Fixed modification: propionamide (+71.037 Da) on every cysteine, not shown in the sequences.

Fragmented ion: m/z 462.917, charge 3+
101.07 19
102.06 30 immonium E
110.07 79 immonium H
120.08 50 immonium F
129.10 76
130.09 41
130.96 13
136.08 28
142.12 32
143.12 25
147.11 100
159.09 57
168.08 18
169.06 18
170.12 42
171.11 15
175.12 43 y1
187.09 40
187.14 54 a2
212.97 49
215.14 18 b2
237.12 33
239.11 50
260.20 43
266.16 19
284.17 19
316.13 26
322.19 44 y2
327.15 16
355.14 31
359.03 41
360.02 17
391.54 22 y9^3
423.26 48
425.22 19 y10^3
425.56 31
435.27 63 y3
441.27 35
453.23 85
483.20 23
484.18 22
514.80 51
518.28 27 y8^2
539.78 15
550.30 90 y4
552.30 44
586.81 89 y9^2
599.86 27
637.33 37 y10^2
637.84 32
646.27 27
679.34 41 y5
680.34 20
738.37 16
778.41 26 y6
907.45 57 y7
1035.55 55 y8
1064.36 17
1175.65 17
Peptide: LTHKEVEDLFR
ID confidence: 0.99
Mods: none
Bonds covered: 10 of 10
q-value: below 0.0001
From protein: Calmodulin-like protein 4 (CALML4, Q3T0E8)
Species: Bos taurus

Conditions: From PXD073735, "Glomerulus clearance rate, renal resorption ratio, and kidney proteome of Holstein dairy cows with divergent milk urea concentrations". This sample is of Bos taurus origin. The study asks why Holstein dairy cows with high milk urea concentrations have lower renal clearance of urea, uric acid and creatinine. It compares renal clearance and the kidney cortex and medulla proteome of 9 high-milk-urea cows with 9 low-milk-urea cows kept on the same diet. Sample details: strain: German Holstein; material: kidney cortex and medulla; medium: total mixed ration, 15% crude protein. Proteolytic enzyme: trypsin. Note that the instrument was Q Exactive HF.